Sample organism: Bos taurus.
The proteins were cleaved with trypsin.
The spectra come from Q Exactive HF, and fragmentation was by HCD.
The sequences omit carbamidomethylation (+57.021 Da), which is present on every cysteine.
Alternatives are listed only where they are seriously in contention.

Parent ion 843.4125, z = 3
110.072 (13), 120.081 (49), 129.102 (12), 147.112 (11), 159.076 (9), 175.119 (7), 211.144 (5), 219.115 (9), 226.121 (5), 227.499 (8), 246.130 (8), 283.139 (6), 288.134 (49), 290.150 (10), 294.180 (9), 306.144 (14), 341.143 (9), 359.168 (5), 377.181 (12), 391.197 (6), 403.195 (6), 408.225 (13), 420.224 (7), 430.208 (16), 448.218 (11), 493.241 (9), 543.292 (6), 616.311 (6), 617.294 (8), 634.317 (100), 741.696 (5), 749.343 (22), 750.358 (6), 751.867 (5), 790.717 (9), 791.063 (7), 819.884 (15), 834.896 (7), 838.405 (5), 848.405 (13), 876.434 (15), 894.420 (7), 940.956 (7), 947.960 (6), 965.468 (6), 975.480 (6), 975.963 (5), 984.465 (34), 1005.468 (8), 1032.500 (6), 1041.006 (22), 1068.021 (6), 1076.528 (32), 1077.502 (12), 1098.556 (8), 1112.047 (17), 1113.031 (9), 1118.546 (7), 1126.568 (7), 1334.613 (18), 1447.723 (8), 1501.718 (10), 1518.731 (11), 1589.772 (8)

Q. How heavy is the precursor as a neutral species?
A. 2527.216 Da. Working: subtract the proton mass 1.00728 from the m/z, then multiply by 3.

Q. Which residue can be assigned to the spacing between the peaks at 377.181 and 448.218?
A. They sit 71.037 apart, and that matches alanine (A) (residue mass 71.037).

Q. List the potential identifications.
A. GTFAALSELHCDKLHVDPENFK
How sure: 99%
Other contenders: nothing close

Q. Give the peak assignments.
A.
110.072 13 imm. H
120.081 49 imm. F
129.102 12 y1-18
147.112 11 y1
159.076 9 b2
175.119 7 unknown
211.144 5 unknown
219.115 9 unknown
226.121 5 unknown
227.499 8 unknown
246.130 8 unknown
283.139 6 unknown
288.134 49 b3-18
290.150 10 int. FAA
294.180 9 y2
306.144 14 b3
341.143 9 int. PEN
359.168 5 b4-18
377.181 12 b4
391.197 6 y3-17
403.195 6 unknown
408.225 13 y3
420.224 7 a5
430.208 16 b5-18
448.218 11 b5
493.241 9 y8(2+)
543.292 6 b6-18
616.311 6 y5-18
617.294 8 y5-17
634.317 100 y5
741.696 5 y19(3+)
749.343 22 y6
750.358 6 unknown
751.867 5 unknown
790.717 9 y20(3+)
791.063 7 unknown
819.884 15 y13(2+)
834.896 7 unknown
838.405 5 unknown
848.405 13 y7
876.434 15 y14(2+)
894.420 7 unknown
940.956 7 y15(2+)
947.960 6 b17(2+)
965.468 6 unknown
975.480 6 unknown
975.963 5 y16-17(2+)
984.465 34 y16(2+)
1005.468 8 unknown
1032.500 6 y17-17(2+)
1041.006 22 y17(2+)
1068.021 6 y18-17(2+)
1076.528 32 y18(2+)
1077.502 12 unknown
1098.556 8 y9
1112.047 17 y19(2+)
1113.031 9 unknown
1118.546 7 unknown
1126.568 7 unknown
1334.613 18 unknown
1447.723 8 unknown
1501.718 10 y12
1518.731 11 unknown
1589.772 8 unknown